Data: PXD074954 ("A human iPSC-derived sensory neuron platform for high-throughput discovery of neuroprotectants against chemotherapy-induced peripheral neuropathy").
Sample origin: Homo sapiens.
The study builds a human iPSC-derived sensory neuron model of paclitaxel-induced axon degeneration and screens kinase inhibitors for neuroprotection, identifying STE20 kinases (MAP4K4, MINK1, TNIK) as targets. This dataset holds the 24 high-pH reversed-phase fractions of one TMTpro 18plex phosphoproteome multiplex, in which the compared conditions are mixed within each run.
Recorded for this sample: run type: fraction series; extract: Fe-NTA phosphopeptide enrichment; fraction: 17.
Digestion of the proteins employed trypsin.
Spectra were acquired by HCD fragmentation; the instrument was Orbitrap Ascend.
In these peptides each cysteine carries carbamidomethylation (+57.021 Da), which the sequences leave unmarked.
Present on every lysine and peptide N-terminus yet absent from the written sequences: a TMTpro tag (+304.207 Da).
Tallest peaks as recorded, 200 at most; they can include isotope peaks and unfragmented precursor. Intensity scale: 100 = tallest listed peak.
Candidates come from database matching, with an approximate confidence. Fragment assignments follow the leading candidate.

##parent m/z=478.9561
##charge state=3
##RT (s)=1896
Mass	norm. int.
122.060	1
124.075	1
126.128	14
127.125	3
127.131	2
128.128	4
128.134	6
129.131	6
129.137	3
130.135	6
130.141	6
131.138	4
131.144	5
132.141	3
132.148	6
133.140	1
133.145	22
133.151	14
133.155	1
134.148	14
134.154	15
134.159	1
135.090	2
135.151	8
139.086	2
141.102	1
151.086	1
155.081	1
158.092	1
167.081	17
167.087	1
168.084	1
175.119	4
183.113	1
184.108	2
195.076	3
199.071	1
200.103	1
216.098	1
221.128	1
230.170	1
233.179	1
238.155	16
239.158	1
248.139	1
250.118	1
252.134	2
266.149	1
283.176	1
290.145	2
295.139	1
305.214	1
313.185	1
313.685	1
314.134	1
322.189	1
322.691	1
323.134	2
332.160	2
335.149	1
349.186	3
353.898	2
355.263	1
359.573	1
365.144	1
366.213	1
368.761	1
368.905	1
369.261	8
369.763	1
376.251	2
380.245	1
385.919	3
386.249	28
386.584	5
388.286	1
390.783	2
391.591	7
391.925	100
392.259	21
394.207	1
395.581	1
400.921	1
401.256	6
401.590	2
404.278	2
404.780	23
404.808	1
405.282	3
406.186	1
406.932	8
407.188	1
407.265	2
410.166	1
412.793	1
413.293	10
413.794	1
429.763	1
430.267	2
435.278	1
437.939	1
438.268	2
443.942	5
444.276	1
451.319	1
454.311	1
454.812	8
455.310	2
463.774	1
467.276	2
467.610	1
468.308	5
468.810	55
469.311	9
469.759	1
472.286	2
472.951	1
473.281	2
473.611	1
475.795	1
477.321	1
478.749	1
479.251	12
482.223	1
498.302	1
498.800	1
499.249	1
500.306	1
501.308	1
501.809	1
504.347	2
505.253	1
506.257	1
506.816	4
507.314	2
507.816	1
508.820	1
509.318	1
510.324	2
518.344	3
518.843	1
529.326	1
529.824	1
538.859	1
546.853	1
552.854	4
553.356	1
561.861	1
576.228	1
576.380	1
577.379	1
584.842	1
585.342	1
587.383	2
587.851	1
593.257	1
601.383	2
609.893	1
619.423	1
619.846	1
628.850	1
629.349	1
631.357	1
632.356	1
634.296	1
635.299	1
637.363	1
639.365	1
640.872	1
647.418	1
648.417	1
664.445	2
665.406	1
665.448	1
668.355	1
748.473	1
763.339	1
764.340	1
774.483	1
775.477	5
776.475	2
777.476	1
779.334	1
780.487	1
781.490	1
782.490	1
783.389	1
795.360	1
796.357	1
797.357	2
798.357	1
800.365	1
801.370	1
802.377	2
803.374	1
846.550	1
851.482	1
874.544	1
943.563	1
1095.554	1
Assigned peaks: b3^2+ 468.810, b2^2+ 404.780, tag reporter 133.145, tag reporter 134.154, tag reporter 133.151, tag reporter 134.148, tag reporter 126.128, b3^2+ isotope 469.311, tag reporter 135.151, b1^2+ 369.261, tag reporter 130.141, tag reporter 128.134, tag reporter 132.148, tag reporter 130.135, tag reporter 129.131, tag reporter 131.144, b5^2+ 552.854, tag reporter 131.138, tag reporter 128.128, tag reporter 127.125, b2^2+ isotope 405.282, tag reporter 129.137, b4^2+ 518.344, tag reporter 132.141, tag reporter 127.131, b6^2+ 601.383, precursor-17^3+ 473.281, b1^2+ isotope 369.763, QVS(-18.01)P internal 394.207, intact tag 305.214, VS(-18.01)P internal 266.149, y3-17 314.134, S(-18.01)PQ internal 295.139, b4^2+ isotope 518.843, y5-17 482.223, b5^2+ isotope 553.356, b7^2+ 665.406, tag reporter 133.155, tag reporter 134.159, y2-18 216.098, y5^3+ 167.087, VS(-18.01)P-18 internal 248.139, y5 499.249, precursor-18^3+ 472.951, precursor-17^3+ isotope 473.611, tag reporter 133.140
Likeliest peptide: KAQVS(-18.01)PQS
Est. probability: 90%
Elemental formula: C51[13C]14H109N13[15N]4O18; Explained intensity: 40%; Bond coverage: 7 of 7; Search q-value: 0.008; Species: Homo sapiens; Neutral mass: 1433.846 Da